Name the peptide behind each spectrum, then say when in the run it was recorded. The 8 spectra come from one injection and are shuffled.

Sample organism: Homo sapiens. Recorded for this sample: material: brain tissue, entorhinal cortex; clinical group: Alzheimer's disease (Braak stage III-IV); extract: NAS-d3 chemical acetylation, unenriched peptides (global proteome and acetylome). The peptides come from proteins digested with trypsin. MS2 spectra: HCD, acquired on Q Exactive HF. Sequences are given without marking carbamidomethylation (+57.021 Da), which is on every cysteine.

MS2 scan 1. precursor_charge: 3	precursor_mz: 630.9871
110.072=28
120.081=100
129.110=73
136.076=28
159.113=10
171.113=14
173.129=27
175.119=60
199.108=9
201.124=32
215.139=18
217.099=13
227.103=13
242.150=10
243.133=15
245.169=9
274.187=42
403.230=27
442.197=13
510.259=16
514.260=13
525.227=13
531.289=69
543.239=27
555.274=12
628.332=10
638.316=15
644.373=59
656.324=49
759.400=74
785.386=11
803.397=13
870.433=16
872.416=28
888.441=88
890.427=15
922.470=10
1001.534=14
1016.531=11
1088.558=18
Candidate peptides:
#1 TPESQLFSIEDIQEVR - high
Ion assignments: y1 175.119, y2 274.187, y3 403.230, y4 531.289, y5 644.373, y6 759.400, y7 888.441, y8 1001.534, y9 1088.558, b2 199.108, b5 543.239, b6 656.324, b7 803.397, b8 890.427, y4-NH3 514.260, y7-H2O 870.433, b5-H2O 525.227, b6-H2O 638.316, b7-H2O 785.386, b8-H2O 872.416, a2 171.113, a6 628.332, internal SI-CO 173.129, internal SI 201.124, internal IE-CO 215.139, internal PE 227.103, internal QL 242.150, internal IE 243.133, internal PESQ 442.197, internal PESQL 555.274, F immonium 120.081
tR = 126.4 min

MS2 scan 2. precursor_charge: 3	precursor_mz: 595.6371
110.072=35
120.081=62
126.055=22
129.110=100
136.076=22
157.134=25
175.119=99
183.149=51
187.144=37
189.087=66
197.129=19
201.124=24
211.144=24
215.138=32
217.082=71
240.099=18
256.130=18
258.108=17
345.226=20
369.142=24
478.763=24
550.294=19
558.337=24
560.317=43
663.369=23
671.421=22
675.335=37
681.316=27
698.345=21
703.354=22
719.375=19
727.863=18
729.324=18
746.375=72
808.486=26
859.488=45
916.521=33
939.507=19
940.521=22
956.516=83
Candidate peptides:
#1 QEQIQAMPLADSQAVR - high
Ion assignments: y1 175.119, y3 345.226, y5 560.317, y6 675.335, y7 746.375, y9 956.516, y9++ 478.763, b2 258.108, b6 698.345, b2-H2O 240.099, b3-NH3 369.142, b6-NH3 681.316
tR = 88.7 min

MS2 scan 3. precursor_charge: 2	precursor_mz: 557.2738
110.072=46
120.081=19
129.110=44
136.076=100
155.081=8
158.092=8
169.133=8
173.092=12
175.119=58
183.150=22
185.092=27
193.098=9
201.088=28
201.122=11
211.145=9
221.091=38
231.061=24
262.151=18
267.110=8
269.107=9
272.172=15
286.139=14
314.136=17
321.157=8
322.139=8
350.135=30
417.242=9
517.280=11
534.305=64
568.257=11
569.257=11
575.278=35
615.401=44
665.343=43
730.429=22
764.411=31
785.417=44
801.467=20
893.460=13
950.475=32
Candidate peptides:
#1 YGEVMPVYR - high
Ion assignments: y1 175.119, y4 534.305, y5 665.343, y6 764.411, y7 893.460, y8 950.475, b2 221.091, b3 350.135, y1-NH3 158.092, y2-NH3 321.157, y4-NH3 517.280, a2 193.098, a3 322.139, internal GEV 286.139, Y immonium 136.076
tR = 76.2 min

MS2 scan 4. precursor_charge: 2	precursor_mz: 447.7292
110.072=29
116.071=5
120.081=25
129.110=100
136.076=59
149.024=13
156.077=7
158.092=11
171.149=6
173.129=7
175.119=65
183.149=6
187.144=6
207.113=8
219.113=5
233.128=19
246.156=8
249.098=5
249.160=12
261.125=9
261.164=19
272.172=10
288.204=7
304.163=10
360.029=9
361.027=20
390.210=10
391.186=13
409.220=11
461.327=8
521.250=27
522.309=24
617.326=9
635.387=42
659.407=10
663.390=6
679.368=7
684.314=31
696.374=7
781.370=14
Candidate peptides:
#1 IPYMTGGR - high
Ion assignments: y1 175.119, y4 390.210, y5 521.250, y6 684.314, y7 781.370, y7++ 391.186, y1-NH3 158.092, a2 183.149, Y immonium 136.076
tR = 56.4 min

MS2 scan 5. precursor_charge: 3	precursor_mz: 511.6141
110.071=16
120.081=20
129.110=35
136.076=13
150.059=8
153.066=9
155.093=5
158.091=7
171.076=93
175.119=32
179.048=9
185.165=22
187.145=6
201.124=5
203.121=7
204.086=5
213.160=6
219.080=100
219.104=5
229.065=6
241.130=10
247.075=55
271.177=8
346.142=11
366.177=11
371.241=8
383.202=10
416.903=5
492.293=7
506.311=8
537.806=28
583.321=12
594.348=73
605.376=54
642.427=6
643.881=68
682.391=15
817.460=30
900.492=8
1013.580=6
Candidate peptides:
#1 DMVITRPDIGFLR - high
Ion assignments: y1 175.119, y4 492.293, y5 605.376, y7 817.460, y9++ 537.806, y10++ 594.348, y11++ 643.881, b2 247.075, b3 346.142, y1-NH3 158.091, y2-NH3 271.177, b2-H2O 229.065, a2 219.080, internal VI-CO 185.165, internal VI 213.160, internal ITR 371.241, F immonium 120.081
tR = 119.0 min

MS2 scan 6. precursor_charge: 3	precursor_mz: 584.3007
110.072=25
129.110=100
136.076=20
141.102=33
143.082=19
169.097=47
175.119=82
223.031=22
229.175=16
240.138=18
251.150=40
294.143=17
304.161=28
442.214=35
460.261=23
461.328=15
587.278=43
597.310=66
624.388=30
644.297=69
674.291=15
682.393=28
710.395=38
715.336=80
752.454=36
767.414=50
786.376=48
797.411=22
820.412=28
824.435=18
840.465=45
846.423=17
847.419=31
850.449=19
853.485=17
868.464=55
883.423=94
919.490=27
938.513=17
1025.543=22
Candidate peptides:
#1 RGPGATGIGTPAAGPGEER - high
Ion assignments: y1 175.119, y2 304.161, y5 587.278, y5++ 294.143, y6 644.297, y7 715.336, y8 786.376, y9 883.423, y9++ 442.214, b7 597.310, b8 710.395, b9 767.414, b10 868.464, b10-H2O 850.449, a10 840.465, internal PA-CO 141.102, internal AA 143.082, internal PA 169.097
tR = 48.2 min

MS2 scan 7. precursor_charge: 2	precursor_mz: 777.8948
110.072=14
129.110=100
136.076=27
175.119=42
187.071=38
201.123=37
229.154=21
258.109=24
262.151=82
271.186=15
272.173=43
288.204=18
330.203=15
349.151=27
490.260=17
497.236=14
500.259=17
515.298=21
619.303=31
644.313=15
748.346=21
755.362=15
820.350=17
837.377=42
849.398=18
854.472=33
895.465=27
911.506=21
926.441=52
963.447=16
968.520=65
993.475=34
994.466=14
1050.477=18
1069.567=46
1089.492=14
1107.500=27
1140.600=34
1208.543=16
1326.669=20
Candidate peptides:
#1 EVGEATGGPELSGVPR - high
Ion assignments: y1 175.119, y2 272.173, y5 515.298, y8 854.472, y9 911.506, y10 968.520, y11 1069.567, y12 1140.600, y14 1326.669, a2 201.123, internal GEA 258.109
tR = 77.6 min

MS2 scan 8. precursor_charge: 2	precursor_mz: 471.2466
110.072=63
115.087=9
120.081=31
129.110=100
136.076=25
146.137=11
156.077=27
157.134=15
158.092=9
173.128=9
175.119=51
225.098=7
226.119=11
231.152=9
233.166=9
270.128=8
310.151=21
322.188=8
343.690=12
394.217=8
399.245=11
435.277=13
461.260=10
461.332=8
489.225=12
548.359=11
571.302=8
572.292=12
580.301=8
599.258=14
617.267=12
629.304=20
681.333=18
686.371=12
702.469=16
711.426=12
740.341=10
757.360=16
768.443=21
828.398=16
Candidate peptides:
#1 IAQGSYFR - high
Ion assignments: y1 175.119, y2 322.188, y5 629.304, y6 757.360, y7 828.398, y1-NH3 158.092, y6-NH3 740.341, a2 157.134, F immonium 120.081, Y immonium 136.076
tR = 51.7 min